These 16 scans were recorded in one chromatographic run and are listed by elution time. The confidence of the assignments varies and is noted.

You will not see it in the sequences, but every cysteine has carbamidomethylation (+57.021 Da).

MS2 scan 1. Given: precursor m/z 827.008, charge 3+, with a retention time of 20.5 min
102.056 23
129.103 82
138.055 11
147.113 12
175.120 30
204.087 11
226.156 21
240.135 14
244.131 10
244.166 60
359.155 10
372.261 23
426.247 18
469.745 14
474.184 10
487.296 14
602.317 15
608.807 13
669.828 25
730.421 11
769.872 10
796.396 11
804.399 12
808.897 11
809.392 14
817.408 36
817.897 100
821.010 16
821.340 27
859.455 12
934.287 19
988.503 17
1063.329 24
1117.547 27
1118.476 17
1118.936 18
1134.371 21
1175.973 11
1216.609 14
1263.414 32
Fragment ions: 102.056 (immonium E); 129.103 (y1-H2O); 147.113 (y1); 244.131 (b2); 359.155 (b3); 821.010 (parent-H2O+++); 821.340 (parent-NH3+++); 1117.547 (y10); 1175.973 (y20++)
Putative peptide: KDDENEEEDEENEEVD(+14.02)VEAAK - speculative; or KDDENEEEDEENEEVDVE(+14.02)AAK - speculative; or KDDENEEEDEENE(+14.02)EVDVEAAK - speculative; or KDDENEEEDEENEE(+14.02)VDVEAAK - speculative

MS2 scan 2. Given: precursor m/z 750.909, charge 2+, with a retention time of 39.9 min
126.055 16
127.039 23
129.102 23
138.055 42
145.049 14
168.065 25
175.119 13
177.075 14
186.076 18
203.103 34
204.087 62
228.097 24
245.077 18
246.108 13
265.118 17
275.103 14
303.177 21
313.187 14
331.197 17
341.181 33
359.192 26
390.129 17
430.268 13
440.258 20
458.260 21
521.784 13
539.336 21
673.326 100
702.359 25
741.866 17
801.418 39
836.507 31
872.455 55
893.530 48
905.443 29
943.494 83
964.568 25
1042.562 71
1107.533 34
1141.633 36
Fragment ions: 175.119 (y1); 228.097 (b3-H2O); 246.108 (b3); 303.177 (y2); 313.187 (int. KPS); 331.197 (a4); 341.181 (b4-H2O); 359.192 (b4); 430.268 (a5); 458.260 (b5); 521.784 (y10++); 673.326 (y6); 801.418 (y7); 872.455 (y8); 1042.562 (y10); 1141.633 (y11)
Putative peptide: ASSIVAVAKPSGEQR via the M+1 peak - fair

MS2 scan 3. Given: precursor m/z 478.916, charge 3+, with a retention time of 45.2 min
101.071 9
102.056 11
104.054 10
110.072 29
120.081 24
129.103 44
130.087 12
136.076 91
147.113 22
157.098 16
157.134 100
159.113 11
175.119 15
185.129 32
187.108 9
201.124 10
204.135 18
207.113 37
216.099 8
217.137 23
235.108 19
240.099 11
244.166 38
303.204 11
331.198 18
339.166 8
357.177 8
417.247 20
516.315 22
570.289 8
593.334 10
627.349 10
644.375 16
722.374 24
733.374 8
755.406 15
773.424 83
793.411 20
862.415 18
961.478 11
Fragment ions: 102.056 (immonium E); 129.103 (y1-H2O); 130.087 (y1-NH3); 147.113 (y1); 159.113 (a2); 187.108 (b2); 201.124 (y2-NH3); 733.374 (y6); 862.415 (y7); 961.478 (y8)
Putative peptide: VSSSLVEEEEKAK - good
PTMs: none | Bond coverage: 5 of 12 | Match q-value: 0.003 | From protein: Myosin motor domain-containing protein (DPMN_026642, A0A9D4RDQ0) | Order taken from the database: V1-S2, S3-L5, E8-A12

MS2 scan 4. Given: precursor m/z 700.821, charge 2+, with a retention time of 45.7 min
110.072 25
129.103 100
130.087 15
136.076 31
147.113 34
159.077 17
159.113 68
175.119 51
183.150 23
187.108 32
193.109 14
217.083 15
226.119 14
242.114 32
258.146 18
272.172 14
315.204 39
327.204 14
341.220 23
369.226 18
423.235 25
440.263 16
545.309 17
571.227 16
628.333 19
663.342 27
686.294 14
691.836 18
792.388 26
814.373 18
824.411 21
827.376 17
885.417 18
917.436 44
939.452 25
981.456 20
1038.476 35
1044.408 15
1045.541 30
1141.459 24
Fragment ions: 175.119 (y1); 272.172 (y2); 369.226 (y3); 827.376 (y7); 981.456 (y9); 1038.476 (y10)
Putative peptide: TLM(+15.99)GPGPSNCPPR via the M+1 peak - fair

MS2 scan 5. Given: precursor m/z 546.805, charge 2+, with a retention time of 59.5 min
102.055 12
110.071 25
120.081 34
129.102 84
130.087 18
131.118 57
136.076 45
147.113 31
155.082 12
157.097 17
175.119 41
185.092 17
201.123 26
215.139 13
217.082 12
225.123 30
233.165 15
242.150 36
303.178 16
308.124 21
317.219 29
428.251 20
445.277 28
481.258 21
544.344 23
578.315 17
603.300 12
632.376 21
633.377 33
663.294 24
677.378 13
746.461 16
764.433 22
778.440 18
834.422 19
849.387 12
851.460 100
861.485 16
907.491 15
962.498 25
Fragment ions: 129.102 (y1-H2O); 130.087 (y1-NH3); 136.076 (immonium Y); 147.113 (y1); 225.123 (b2-NH3); 242.150 (b2); 308.124 (int. SGY); 317.219 (y3); 428.251 (y4-NH3); 445.277 (y4); 481.258 (y9-H2O++); 544.344 (y5); 764.433 (y7); 851.460 (y8); 962.498 (y9-NH3)
Putative peptide: LQSGYVQGLK - firm
PTMs: none | Bond coverage: 6 of 9 | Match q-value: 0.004 | From protein: Thiaminase-2/PQQC domain-containing protein (DPMN_120803, A0A9D4GP05) | Order taken from the database: L1-Q2, G4-Y5, G8-L9

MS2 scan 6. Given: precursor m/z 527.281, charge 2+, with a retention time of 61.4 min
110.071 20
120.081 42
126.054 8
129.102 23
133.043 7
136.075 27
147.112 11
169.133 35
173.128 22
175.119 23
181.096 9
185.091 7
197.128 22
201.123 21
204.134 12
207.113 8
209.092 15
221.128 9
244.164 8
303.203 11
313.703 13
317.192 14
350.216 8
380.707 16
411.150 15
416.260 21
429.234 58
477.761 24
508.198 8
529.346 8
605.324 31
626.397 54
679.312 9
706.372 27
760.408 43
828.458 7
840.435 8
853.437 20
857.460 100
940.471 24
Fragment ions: 120.081 (immonium F); 129.102 (y1-H2O); 147.112 (y1); 173.128 (a2); 201.123 (b2); 204.134 (y2); 303.203 (y3); 605.324 (y7); 706.372 (y8); 853.437 (y9); 940.471 (y10)
Putative peptide: ISFTGSSAVGK - firm
PTMs: none | Bond coverage: 7 of 10 | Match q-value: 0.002 | From protein: Succinate-semialdehyde dehydrogenase, mitochondrial (DPMN_108850, A0A9D4QLL3) | Order taken from the database: G5-A8

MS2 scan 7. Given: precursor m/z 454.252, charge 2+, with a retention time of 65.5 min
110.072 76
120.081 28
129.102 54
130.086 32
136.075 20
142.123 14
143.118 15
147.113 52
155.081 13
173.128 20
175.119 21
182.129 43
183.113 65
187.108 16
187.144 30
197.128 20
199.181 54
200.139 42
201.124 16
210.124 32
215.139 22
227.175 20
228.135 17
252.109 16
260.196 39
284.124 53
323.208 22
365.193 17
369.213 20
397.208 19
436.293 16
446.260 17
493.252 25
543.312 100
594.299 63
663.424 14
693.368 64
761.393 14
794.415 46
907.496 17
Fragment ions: 110.072 (immonium H); 129.102 (y1-H2O); 130.086 (y1-NH3); 147.113 (y1); 200.139 (a2); 210.124 (b2-H2O); 228.135 (b2); 260.196 (y2); 284.124 (int. PGE); 365.193 (b3); 397.208 (int. PGEI); 446.260 (y4); 543.312 (y5); 761.393 (b7); 794.415 (y7); 907.496 (parent)
Putative peptide: LNHPGEIK - firm
PTMs: none | Bond coverage: 6 of 7 | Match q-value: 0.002 | Order taken from the database: G5-E6

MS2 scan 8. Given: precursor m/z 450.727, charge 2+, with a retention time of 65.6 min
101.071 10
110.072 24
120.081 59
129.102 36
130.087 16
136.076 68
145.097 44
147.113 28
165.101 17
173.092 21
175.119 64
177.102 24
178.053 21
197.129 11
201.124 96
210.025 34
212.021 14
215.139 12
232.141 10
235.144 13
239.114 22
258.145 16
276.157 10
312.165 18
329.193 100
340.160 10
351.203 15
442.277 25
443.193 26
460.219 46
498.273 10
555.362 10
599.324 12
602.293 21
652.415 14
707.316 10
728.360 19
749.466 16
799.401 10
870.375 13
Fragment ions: 120.081 (immonium F); 129.102 (y1-H2O); 130.087 (y1-NH3); 145.097 (a2); 147.113 (y1); 173.092 (b2); 351.203 (y3); 498.273 (y4); 599.324 (y5); 728.360 (y6); 799.401 (y7)
Putative peptide: TAETFGFK - firm
PTMs: none | Bond coverage: 6 of 7 | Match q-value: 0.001 | From protein: Fascin (DPMN_023724, A0A9D4LMM8) | Order taken from the database: G6-F7

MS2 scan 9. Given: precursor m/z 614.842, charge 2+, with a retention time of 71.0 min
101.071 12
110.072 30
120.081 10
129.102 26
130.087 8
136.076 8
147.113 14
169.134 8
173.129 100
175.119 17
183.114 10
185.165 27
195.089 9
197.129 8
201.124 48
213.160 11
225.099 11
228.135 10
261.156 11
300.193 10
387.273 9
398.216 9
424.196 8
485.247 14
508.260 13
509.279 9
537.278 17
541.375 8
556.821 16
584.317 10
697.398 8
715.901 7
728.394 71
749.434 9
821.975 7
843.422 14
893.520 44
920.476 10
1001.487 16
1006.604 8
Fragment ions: 110.072 (immonium H); 120.081 (immonium F); 129.102 (y1-H2O); 130.087 (y1-NH3); 147.113 (y1); 225.099 (b2); 584.317 (b5); 697.398 (b6)
Putative peptide: HSVFLLGAAGAGK via the M+1 peak - fair

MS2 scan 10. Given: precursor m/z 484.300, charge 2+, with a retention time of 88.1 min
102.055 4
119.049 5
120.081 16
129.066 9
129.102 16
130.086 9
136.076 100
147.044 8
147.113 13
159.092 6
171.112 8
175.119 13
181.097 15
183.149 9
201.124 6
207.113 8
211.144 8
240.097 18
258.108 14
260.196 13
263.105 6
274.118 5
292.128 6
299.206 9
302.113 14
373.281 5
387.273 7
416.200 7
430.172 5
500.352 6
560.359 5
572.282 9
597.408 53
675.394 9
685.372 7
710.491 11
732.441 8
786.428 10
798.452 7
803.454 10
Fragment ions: 102.055 (a1); 175.119 (y1); 240.097 (b2-H2O); 258.108 (b2); 299.206 (y5++); 387.273 (y3); 500.352 (y4); 597.408 (y5); 710.491 (y6)
Putative peptide: EQLPIVLR - firm
PTMs: none | Bond coverage: 5 of 7 | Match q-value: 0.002 | From protein: J domain-containing protein (DPMN_061589, A0A9D4C7B0) | Order taken from the database: E1-Q2, V6-L7

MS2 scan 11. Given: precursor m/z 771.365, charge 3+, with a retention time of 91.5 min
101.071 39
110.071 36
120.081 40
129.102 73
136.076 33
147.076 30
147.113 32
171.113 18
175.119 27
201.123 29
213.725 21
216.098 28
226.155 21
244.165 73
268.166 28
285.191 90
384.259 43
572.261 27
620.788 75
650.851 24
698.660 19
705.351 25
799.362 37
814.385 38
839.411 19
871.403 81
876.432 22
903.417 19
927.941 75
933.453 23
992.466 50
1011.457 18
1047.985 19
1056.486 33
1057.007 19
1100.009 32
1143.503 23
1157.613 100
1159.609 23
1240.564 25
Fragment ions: 101.071 (immonium Q); 136.076 (immonium Y); 175.119 (y1); 201.123 (b2); 705.351 (y11++); 814.385 (y13++); 871.403 (y14++); 903.417 (b8); 927.941 (y15++); 992.466 (y16++); 1011.457 (y8); 1047.985 (y17-NH3++); 1056.486 (y17++); 1100.009 (y18++)
Putative peptide: LSQELNSMLERPD(+14.02)YCSVTR - fair

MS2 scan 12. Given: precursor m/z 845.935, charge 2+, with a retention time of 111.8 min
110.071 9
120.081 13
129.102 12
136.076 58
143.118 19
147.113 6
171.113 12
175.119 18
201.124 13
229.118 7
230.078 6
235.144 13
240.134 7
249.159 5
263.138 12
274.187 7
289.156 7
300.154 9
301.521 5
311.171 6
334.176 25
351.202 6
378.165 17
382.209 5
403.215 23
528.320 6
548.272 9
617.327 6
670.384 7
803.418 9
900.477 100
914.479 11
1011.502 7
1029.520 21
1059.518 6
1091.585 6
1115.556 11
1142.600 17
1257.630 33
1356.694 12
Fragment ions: 136.076 (immonium Y); 143.118 (a2); 171.113 (b2); 175.119 (y1); 201.124 (int. DL-CO); 229.118 (int. DL); 235.144 (int. VY-CO); 263.138 (int. VY); 274.187 (y2); 334.176 (b3); 378.165 (int. YVD); 548.272 (b5); 617.327 (y5); 803.418 (y7); 900.477 (y8); 1011.502 (y9-H2O); 1029.520 (y9); 1142.600 (y10); 1257.630 (y11); 1356.694 (y12)
Putative peptide: AVYVDLEPSVVDEVR via the M+1 peak - firm
PTMs: none | Bond coverage: 10 of 14 | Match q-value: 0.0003 | From protein: Tubulin alpha chain (DPMN_016616, A0A9D4S6Q2) | Order taken from the database: A1-V2, S9-V10, V11-E13

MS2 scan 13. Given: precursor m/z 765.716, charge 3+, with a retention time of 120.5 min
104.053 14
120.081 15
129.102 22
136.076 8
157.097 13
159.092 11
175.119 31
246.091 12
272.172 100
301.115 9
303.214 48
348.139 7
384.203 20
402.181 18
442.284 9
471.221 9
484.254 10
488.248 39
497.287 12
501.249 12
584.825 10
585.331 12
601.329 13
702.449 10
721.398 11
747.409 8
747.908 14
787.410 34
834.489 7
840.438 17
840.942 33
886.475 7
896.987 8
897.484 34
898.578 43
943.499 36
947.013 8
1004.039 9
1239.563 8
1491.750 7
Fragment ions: 120.081 (immonium F); 129.102 (y1-H2O); 159.092 (immonium W); 384.203 (b3); 471.221 (y4-NH3); 488.248 (y4); 497.287 (b4); 601.329 (y5); 787.410 (y6); 886.475 (y7); 943.499 (y8); 1239.563 (b11); 1491.750 (b14-NH3)
Putative peptide: FVHIPGETDDQIGVWIPS(+27.99)EK - tentative

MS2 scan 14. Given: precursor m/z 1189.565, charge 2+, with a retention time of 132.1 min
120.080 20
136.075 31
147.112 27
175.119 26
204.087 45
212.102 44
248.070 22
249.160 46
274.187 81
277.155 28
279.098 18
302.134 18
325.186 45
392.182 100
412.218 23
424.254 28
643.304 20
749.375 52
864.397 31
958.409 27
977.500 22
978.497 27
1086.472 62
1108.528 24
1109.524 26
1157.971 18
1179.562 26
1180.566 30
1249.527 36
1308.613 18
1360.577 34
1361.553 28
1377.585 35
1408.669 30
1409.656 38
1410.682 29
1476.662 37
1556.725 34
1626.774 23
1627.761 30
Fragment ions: 120.080 (immonium F); 136.075 (immonium Y); 147.112 (y1); 249.160 (a2); 277.155 (b2); 302.134 (int. DVS); 325.186 (int. PNL); 392.182 (b3); 412.218 (int. SPNL); 424.254 (int. PNLV); 643.304 (y5); 958.409 (y8); 1086.472 (y10); 1180.566 (parent-H2O++); 1249.527 (y11); 1360.577 (y12-NH3); 1377.585 (y12); 1476.662 (y13)
Putative peptide: LYDVSPNLVQYGAAEDAN(+0.98)YFK - fair

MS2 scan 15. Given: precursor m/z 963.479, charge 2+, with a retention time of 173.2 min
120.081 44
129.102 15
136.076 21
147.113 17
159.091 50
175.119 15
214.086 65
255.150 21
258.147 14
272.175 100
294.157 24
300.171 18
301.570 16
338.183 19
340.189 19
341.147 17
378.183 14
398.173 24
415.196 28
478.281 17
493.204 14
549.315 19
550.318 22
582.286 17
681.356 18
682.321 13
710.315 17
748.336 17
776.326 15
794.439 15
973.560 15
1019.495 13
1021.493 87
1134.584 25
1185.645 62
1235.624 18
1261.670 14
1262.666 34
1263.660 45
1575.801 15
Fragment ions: 120.081 (immonium F); 129.102 (y1-H2O); 147.113 (y1); 159.091 (immonium W); 272.175 (a2); 300.171 (b2); 340.189 (int. LPE); 415.196 (b3); 682.321 (y5); 776.326 (int. PEICEF); 1021.493 (y8); 1134.584 (y9); 1235.624 (y10)
Putative peptide: WIDFGATLPEICEFVK via the M+1 peak - good
PTMs: only the fixed ones | Bond coverage: 7 of 15 | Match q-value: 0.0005 | From protein: VWFA domain-containing protein (DPMN_118702, A0A9D4GNK6) | Order taken from the database: W1-I2, F4-A6, P9-I11, C12-V15

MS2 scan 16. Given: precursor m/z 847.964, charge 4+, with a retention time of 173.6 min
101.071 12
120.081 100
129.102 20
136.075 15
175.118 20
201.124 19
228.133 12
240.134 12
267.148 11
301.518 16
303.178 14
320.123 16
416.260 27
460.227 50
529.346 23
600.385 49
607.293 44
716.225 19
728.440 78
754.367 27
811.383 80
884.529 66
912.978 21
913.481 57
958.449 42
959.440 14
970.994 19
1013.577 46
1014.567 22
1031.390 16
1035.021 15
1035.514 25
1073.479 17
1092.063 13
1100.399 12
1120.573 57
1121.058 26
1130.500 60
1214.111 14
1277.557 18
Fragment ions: 101.071 (a1); 175.118 (y1); 303.178 (y2); 416.260 (y3); 529.346 (y4); 600.385 (y5); 728.440 (y6); 884.529 (y8); 1013.577 (y9)
Putative peptide: QGIDLVHDDVQKELIKEVEAIEGVQALLQR via the M+3 peak - good; or QGIDLVHDDVQ(+0.98)KELIKEVEAIEGVQALLQR via the M+2 peak - speculative
PTMs: none | Bond coverage: 8 of 29 | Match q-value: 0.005 | Order taken from the database: Q1-I21, G23-V24

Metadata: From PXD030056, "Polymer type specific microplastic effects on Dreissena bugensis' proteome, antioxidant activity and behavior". Species of origin: Dreissena rostriformis bugensis. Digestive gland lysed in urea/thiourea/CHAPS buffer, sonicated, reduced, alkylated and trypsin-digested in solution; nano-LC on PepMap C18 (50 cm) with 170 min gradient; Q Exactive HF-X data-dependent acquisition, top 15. Sample conditions: material: digestive gland. The proteins were cleaved with trypsin. Source instrument: Q Exactive HF-X.